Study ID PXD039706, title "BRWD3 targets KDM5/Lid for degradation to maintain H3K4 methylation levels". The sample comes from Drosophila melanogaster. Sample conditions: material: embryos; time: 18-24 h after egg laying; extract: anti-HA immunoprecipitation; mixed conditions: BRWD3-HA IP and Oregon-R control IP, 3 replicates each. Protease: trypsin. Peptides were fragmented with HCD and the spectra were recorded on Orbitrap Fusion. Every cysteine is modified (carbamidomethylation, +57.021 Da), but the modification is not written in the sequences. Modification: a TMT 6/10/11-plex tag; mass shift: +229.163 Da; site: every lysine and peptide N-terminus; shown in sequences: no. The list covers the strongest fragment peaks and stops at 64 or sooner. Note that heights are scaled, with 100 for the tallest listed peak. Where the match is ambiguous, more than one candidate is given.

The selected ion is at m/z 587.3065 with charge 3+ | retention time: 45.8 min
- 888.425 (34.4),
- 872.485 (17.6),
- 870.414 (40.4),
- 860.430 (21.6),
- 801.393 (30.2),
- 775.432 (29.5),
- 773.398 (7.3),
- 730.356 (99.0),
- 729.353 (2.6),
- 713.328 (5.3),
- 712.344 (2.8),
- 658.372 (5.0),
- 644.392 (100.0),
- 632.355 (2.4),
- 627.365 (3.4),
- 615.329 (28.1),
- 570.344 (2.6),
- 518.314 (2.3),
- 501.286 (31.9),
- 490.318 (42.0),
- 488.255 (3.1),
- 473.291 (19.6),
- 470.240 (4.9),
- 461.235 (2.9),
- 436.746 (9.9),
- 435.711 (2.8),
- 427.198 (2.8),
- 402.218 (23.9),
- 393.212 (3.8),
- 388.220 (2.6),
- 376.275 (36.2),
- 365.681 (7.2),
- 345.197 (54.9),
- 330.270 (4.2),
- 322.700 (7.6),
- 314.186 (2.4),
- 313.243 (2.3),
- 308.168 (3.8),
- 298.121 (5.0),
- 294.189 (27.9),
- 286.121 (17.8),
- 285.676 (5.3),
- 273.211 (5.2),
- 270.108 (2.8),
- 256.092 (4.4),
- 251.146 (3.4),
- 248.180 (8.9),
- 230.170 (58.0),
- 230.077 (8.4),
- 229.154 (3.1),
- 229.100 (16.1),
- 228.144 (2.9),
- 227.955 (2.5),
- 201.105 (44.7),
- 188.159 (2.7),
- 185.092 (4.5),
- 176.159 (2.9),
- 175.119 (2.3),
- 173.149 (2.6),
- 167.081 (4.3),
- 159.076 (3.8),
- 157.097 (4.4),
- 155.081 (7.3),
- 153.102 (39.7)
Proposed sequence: N[+0.9840]GVNDASPMGPNK (secure, 99%)
Chemical formula: C68[13C]8H124N18[15N]2O25S | Monoisotopic mass: 1758.8976 Da | Precursor error: +0.0 ppm | Bond coverage: 12 of 12 | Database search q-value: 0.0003
Explained peaks: 376.275 (y1), 490.318 (y2), 294.189 (y3^2), 644.392 (y4), 322.700 (y4^2), 775.432 (y5), 388.220 (y5^2), 872.485 (y6), 436.746 (y6^2), 345.197 (b1), 402.218 (b2), 501.286 (b3), 615.329 (b4), 730.356 (b5), 801.393 (b6), 888.425 (b7), 570.344 (y3-NH3), 285.676 (y3-NH3^2), 627.365 (y4-NH3), 314.186 (y4-NH3^2), 712.344 (b5-H2O), 713.328 (b5-NH3), 870.414 (b7-H2O), 473.291 (a3), 773.398 (a6), 860.430 (a7), 155.081 (internal-GP), 157.097 (internal-GV), 159.076 (internal-AS), 167.081 (internal-SP-H2O), 185.092 (internal-SP), 201.105 (internal-PM-CO), 229.100 (internal-PM), 230.077 (internal-ND), 286.121 (internal-PMG), 230.170 (tag ion)